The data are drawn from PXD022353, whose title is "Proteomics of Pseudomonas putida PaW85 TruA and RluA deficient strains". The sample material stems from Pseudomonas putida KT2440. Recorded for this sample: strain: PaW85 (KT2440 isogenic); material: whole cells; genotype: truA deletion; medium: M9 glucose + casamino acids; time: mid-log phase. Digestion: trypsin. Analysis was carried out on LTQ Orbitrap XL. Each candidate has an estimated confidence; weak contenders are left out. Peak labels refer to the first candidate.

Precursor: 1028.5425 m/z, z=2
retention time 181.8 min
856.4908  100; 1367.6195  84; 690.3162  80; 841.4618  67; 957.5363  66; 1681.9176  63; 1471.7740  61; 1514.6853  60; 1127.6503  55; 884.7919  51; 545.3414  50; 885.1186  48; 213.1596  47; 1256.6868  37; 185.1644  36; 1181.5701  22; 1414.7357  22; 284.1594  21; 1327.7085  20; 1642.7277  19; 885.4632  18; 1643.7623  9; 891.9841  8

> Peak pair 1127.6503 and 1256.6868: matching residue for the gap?
The gap is 129.0365, which matches glutamate (E), residue mass 129.0426.

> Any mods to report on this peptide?
Yep: carbamidomethylation on C2.

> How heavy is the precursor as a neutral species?
2055.070 Da, calculated as (m/z − 1.00728) × 2.

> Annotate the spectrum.
545.3414  y5
856.4908  y8
957.5363  y9
1127.6503  y11
1256.6868  y12
1471.7740  y15
1681.9176  y17
841.4618  y17 2+
891.9841  y18 2+

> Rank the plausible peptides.
IC[+57.0215]TPLGSAEGLTPVDGVTLR (secure, 99%)

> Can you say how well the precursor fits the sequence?
With a calculated m/z of 1028.5408, the error comes to +1.7 ppm.

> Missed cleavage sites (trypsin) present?
None present.

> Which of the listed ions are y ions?
y5, y8, y9, y11, y12, y15, y17 and y18.

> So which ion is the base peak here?
The ion at m/z 856.4908 is y8, corresponding to the last 8 residues (PVDGVTLR), charge 1+.